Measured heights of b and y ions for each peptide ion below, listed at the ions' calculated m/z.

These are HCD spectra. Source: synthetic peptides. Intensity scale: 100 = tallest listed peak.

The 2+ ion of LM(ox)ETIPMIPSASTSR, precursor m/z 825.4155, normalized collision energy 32
    (175.119, 5) = y1
    (261.127, 17) = b2
    (262.151, 8) = y2
    (363.199, 3) = y3
    (390.169, 7) = b3
    (491.217, 11) = b4
    (604.301, 5) = b5
    (705.353, 41) = y7
    (818.437, 6) = y8
    (1046.530, 100) = y10
    (1159.614, 6) = y11
    (1260.662, 6) = y12
    (1389.704, 4) = y13

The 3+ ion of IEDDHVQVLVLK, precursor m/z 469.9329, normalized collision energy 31
    (147.113, 36) = y1
    (243.134, 15) = b2
    (260.197, 37) = y2
    (355.161, 3) = b6++
    (359.265, 11) = y3
    (468.305, 17) = y8++
    (468.725, 7) = b8++
    (472.349, 9) = y4
    (525.819, 12) = y9++
    (571.418, 5) = y5
    (583.332, 49) = y10++
    (610.247, 5) = b5
    (647.854, 100) = y11++
    (699.476, 15) = y6
    (798.545, 16) = y7
    (936.442, 17) = b8
    (1049.526, 5) = b9

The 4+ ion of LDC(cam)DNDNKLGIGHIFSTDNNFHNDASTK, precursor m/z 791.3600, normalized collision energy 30
    (147.113, 36) = y1
    (229.118, 38) = b2
    (248.160, 16) = y2
    (335.193, 16) = y3
    (386.683, 33) = y7++
    (389.149, 14) = b3
    (406.230, 31) = y4
    (460.217, 11) = y8++
    (504.176, 14) = b4
    (574.260, 34) = y10++
    (616.615, 22) = y16+++
    (635.299, 35) = y6
    (635.622, 16) = y17+++
    (682.297, 17) = y12++
    (692.324, 14) = y19+++
    (725.813, 31) = y13++
    (726.830, 75) = b13++
    (772.358, 64) = y7
    (783.372, 49) = b14++
    (799.348, 100) = y14++
    (849.074, 20) = y23+++
    (855.890, 42) = y15++
    (919.737, 19) = b24+++
    (924.419, 24) = y16++
    (925.430, 34) = y25+++
    (952.930, 15) = y17++
    (1008.460, 21) = b18++
    (1037.983, 28) = y19++
    (1094.525, 18) = y20++